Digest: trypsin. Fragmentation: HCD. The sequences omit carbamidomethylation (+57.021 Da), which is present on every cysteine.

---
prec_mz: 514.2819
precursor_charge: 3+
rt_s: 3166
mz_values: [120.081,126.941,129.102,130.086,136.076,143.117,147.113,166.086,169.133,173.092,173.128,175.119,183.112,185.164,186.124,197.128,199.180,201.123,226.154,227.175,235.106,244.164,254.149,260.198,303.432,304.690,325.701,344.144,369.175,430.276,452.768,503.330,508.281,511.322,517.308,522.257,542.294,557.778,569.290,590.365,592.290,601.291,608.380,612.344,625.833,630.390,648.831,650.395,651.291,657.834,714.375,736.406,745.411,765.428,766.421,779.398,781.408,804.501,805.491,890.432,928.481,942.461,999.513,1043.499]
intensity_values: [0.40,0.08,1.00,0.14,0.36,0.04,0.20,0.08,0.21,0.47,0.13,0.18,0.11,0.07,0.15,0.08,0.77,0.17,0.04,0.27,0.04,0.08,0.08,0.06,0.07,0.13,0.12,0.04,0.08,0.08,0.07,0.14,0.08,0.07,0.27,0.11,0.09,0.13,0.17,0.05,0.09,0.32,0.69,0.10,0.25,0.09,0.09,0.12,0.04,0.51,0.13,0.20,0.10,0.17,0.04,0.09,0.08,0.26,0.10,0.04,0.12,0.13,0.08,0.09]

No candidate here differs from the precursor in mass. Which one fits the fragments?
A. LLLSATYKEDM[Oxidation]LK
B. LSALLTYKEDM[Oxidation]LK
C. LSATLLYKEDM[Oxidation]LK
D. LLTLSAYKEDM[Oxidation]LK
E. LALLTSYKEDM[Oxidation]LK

A, which is LLLSATYKEDM[Oxidation]LK.

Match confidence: 99%
Fragment matches:
- y1-H2O+, 129.10
- y1-NH3+, 130.09
- Y immonium, 136.08
- y1+, 147.11
- a2+, 199.18
- b2+, 227.18
- y2+, 260.20
- precursor-H2O+++, 508.28
- y4+, 522.26
- y9++, 557.78
- y10-CH4SO++, 569.29
- y10-H2O++, 592.29
- y10++, 601.29
- y11-CH4SO++, 625.83
- y11-H2O++, 648.83
- y11++, 657.83
- y12++, 714.38
- y6+, 779.40
- y7+, 942.46
- y8+, 1043.50